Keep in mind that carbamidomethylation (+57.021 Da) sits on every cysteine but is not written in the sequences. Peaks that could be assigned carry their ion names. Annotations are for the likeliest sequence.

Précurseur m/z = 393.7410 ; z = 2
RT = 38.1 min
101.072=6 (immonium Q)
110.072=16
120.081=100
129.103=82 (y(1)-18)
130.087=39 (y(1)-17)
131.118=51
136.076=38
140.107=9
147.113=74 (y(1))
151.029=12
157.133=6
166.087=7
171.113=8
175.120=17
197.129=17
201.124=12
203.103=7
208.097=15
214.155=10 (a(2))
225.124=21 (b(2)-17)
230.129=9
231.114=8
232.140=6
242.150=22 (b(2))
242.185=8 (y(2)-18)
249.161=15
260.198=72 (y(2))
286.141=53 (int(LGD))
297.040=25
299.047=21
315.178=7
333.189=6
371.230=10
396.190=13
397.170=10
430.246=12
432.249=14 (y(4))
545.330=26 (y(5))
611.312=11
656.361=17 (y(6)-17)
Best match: LQLGDIK
Certainty: 98%
Calculated monoisotopic mass: 785.4647 Da; Backbone bonds with an ion: 4 of 6; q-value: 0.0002; Residues whose order the peaks leave open: L1-Q2, G4-D5

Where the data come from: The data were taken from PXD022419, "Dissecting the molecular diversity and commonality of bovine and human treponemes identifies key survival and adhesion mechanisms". Experimental condition: material: cell pellet. Proteolysis: trypsin. Spectra from Q Exactive.